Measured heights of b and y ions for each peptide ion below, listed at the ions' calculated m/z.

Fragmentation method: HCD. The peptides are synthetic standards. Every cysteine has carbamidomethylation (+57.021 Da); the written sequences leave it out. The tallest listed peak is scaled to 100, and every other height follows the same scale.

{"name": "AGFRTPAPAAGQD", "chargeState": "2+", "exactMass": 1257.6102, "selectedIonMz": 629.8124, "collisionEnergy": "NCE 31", "m_z": [129.066,134.045,262.103,319.125,390.162,399.716,432.235,435.235,470.754,499.264,533.283,558.252,701.373,726.342,798.426,869.463,940.500,983.490,997.521], "i": [9,3,19,13,10,24,10,36,25,15,11,40,100,5,4,67,64,4,42], "assignment": ["b2","y1","y2","y3","y4","b8++","b4","b9++","b10++","b11++","b5","y6","b7","y8","b8","b9","b10","y10","b11"]}

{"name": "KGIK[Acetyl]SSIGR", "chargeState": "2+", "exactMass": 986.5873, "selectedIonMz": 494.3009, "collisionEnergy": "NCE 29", "m_z": [175.119,186.124,232.140,299.208,345.201,401.743,430.253,432.257,469.313,519.289,556.345,689.394,756.461,802.478,813.483,859.500], "i": [5,4,4,7,3,6,3,8,8,32,2,35,3,17,2,100], "assignment": ["y1","b2","y2","b3","y6++","y7++","y8++","y4","b4","y5","b5","y6","b7","y7","b8","y8"]}

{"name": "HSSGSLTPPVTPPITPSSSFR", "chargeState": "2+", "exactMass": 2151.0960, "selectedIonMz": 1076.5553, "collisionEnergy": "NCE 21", "m_z": [175.119,225.098,312.130,322.187,369.152,569.268,670.315,680.336,741.901,767.368,781.384,872.449,963.489,964.510,991.521,1008.026,1064.537,1088.573,1189.621,1371.727,1385.742,1472.774,1482.795,1583.843,1928.012], "i": [4,9,3,2,2,15,100,14,10,3,6,4,15,12,2,5,35,51,16,5,5,7,78,10,4], "assignment": ["y1","b2","b3","y2","b4","b6","b7","y6","y14++","b8","y7","b18++","b10","y19++","y9","y20++","b11","y10","y11","b14","y13","b15","y14","y15","y19"]}

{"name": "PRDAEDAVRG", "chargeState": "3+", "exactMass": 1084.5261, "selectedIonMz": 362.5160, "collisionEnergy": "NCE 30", "m_z": [185.098,201.627,220.616,232.140,254.161,285.138,331.209,342.651,369.188,402.246,440.225,494.744,517.273,569.268,646.315,684.295], "i": [58,4,27,29,15,25,86,18,71,100,75,12,98,26,7,21], "assignment": ["b3++","y4++","b4++","y2","b2","b5++","y3","b6++","b3","y4","b4","y9++","y5","b5","y6","b6"]}

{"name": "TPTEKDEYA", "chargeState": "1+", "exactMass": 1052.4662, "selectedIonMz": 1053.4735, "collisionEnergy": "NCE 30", "m_z": [199.108,429.198,557.293,625.283,672.320,801.362,964.426], "i": [36,53,58,80,79,100,67], "assignment": ["b2","b4","b5","y5","b6","b7","b8"]}

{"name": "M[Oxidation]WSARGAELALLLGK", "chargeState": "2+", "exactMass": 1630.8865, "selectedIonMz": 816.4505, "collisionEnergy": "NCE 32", "m_z": [147.113,204.134,317.218,334.122,430.302,453.200,509.742,543.386,545.261,601.803,614.424,648.292,649.893,658.345,905.393,1018.477,1089.515,1202.599,1315.683,1428.767,1485.788], "i": [30,76,58,3,21,16,56,9,100,31,3,3,4,5,16,10,49,45,32,20,7], "assignment": ["y1","y2","y3","b2","y4","b8++","b9++","y5","b10++","b11++","y6","b5","y13++","b12++","b8","b9","b10","b11","b12","b13","b14"]}

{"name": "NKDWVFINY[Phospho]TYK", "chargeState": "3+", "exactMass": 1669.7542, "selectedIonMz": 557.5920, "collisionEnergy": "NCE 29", "m_z": [147.113,243.145,310.176,358.172,411.224,441.194,514.728,544.251,643.320,654.253,768.296,790.388,881.380,1028.449], "i": [10,8,4,10,12,4,9,18,51,24,100,33,46,31], "assignment": ["y1","b2","y2","b3","y3","y6++","y7++","b4","b5","y4","y5","b6","y6","y7"]}